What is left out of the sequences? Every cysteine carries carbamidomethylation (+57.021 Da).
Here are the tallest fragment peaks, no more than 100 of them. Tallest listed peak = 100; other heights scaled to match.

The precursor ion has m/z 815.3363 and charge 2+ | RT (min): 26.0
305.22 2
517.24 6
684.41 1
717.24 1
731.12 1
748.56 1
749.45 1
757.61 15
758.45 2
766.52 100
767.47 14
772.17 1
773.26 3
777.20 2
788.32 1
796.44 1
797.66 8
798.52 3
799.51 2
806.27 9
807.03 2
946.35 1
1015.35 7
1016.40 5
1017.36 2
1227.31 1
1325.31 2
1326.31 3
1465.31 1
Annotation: 305.22 is y3+, 517.24 is y5+, 946.35 is b8+, 1325.31 is b11+, 1015.35 is b9-H3PO4+, 766.52 is parent-H3PO4++, 806.27 is parent-H2O++, 1016.40 is b9-H3PO4+ isotope
Proposed peptide: [+42.0106]-MNTGRESQS[+79.9663]PDSAK 90%
Modified residues: acetylation on the N-terminus and phosphorylation on S9 | Precursor error: +4.8 ppm | Explained intensity: 66% | Backbone bonds with an ion: 3 of 13 | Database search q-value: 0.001 | Taxon: Mus musculus | Stretches of unproven order: M1-Q8, P10-D11, S12-K14

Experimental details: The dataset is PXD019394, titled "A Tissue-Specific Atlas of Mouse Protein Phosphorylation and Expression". In terms of species, the sample is from Mus musculus. Sample conditions: run type: fraction series; material: testis; extract: phosphopeptides, SCX-IMAC enrichment; fraction: 4. Cleaved with trypsin. The spectra come from LTQ Orbitrap, and fragmentation was by CID. Low-resolution MS/MS; allow 0.5 m/z on fragment masses.